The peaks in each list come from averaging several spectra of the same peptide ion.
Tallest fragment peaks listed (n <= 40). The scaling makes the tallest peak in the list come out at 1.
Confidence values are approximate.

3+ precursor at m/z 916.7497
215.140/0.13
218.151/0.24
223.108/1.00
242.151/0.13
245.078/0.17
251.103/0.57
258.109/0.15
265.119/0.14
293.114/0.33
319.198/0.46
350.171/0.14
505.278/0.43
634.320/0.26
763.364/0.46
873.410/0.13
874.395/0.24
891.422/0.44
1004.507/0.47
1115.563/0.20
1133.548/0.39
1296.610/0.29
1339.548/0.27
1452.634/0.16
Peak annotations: a2 = 223.108 | b2 = 251.103 | y8 = 1004.507 | y6 = 763.364 | y3 = 319.198 | y7 = 891.422 | y4 = 505.278 | y9 = 1133.548 | internal YE = 293.114 | y10 = 1296.610 | b11 = 1339.548 | y5 = 634.320 | y7-NH3 = 874.395 | y2 = 218.151 | internal DE = 245.078 | b12 = 1452.634 | internal QE = 258.109 | internal YE-CO = 265.119 | b3 = 350.171 | internal LQ = 242.151 | y7-H2O = 873.410
Best candidate: SYVDC[Carbamidomethyl]QDKVDELYELQEEWTAK
Assignment confidence: confident
Modified residues: carbamidomethylation on C5
Molecular formula: C120H178N28O44S
Monoisotopic mass: 2747.2272 Da
Explained intensity: 95%
Bond coverage: 12 of 21
Species: Escherichia coli
Stretches of unproven order: S1-Y2, D4-E11, A21-K22

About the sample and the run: Sample from Escherichia coli. How were the ions fragmented? By HCD.